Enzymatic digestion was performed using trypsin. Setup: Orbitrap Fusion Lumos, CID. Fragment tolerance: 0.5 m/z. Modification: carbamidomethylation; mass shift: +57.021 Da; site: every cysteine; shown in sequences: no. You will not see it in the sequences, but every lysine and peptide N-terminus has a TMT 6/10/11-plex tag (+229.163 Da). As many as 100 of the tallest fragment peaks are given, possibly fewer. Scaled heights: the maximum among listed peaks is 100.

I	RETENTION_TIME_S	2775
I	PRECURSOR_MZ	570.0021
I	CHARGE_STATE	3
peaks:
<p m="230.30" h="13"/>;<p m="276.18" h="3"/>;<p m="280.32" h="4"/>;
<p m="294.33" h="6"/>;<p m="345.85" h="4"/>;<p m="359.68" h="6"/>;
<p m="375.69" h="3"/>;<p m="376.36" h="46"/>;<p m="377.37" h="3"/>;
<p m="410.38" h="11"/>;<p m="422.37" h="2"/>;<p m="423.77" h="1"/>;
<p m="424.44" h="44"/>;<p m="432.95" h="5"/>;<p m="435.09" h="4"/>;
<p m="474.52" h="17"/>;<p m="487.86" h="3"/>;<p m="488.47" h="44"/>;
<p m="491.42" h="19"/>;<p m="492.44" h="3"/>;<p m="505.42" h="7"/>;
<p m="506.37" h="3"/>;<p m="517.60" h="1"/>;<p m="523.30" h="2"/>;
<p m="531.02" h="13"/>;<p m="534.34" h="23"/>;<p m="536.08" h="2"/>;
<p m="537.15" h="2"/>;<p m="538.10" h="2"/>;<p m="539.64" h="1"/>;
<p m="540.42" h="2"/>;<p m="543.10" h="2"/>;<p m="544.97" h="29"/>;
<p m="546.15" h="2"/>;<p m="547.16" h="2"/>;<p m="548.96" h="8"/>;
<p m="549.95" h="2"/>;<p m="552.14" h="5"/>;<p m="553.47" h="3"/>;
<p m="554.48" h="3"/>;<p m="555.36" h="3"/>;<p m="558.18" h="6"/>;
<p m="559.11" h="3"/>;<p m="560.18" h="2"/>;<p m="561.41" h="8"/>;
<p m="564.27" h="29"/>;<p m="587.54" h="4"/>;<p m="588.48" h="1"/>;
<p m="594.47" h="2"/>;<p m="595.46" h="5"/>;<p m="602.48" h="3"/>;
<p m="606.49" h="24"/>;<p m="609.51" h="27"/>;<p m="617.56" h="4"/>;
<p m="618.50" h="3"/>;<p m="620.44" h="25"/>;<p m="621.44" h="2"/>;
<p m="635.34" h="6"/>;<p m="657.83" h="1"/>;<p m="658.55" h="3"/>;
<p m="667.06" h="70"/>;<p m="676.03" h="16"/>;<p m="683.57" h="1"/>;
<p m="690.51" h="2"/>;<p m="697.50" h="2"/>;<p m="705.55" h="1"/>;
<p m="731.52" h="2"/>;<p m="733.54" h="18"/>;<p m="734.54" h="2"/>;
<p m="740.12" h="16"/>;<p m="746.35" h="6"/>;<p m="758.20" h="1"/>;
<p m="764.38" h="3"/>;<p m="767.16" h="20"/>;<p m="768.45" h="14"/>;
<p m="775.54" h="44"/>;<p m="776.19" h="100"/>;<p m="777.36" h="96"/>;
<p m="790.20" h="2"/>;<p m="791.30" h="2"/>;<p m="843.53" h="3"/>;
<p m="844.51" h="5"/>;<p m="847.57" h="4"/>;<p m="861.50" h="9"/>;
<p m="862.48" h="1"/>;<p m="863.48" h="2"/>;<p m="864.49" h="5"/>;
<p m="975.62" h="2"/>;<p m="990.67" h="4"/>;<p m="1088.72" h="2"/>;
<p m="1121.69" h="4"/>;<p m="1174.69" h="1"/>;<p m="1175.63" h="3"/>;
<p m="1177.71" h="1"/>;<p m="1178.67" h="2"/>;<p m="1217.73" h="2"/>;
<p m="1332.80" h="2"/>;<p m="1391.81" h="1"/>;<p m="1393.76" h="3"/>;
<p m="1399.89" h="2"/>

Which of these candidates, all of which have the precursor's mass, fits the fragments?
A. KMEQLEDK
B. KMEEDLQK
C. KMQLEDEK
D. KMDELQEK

The answer is KMEQLEDK, option A. Matched ions (b and y): 21 for A, 16 for B, 17 for C and 13 for D.

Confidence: almost certain
Assignments: 294.33 b1^2+; 376.36 y1; 377.37 y1 iso1; 424.44 b3^2+; 488.47 b4^2+; 491.42 y2; 492.44 y2 iso1; 544.97 b5^2+; 561.41 y7^2+; 564.27 parent-H2O^3+; 587.54 b1; 588.48 b1 iso1; 602.48 y3-H2O; 609.51 b6^2+; 620.44 y3; 621.44 y3 iso1; 667.06 b7^2+; 733.54 y4; 734.54 y4 iso1; 843.53 y5-H2O; 844.51 y5-NH3; 847.57 b3; 861.50 y5; 862.48 y5 iso1; 975.62 b4; 990.67 y6; 1088.72 b5; 1121.69 y7; 1217.73 b6; 1332.80 b7